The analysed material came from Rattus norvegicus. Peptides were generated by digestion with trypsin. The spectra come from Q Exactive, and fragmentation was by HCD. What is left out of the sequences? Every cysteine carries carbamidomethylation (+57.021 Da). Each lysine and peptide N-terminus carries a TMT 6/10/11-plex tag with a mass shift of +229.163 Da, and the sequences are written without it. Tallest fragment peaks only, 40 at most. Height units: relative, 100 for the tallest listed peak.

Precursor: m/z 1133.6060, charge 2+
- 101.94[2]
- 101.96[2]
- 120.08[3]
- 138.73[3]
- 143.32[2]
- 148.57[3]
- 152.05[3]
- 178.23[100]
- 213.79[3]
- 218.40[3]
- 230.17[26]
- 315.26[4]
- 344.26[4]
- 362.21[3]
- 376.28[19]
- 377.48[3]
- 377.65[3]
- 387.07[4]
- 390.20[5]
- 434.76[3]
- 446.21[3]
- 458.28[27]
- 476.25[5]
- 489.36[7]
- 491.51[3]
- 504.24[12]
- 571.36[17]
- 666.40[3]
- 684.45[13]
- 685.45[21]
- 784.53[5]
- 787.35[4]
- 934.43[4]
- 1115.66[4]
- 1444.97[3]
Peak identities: 376.28 is y(1) +K, 489.36 is y(2) +I, 390.20 is b(1) +C, 504.24 is b(2) +N, 787.35 is b(5) +PGE, 934.43 is b(6) +F, 362.21 is a(1), 476.25 is a(2), 120.08 is F immonium, 230.17 is tag ion
Rank 1: CNPGEFCQETVLLIK
Conf.: highly likely
Modified residues: only the fixed ones
Elemental formula: C94[13C]8H166N22[15N]2O29S2
Explained intensity: 27%
Bonds covered: 6 of 14
Source protein: Testis-expressed protein 101 (Tex101, Q924B5)
Position in protein: 53-67
Protein's organism: Rattus norvegicus
Precursor neutral mass: 2265.197 Da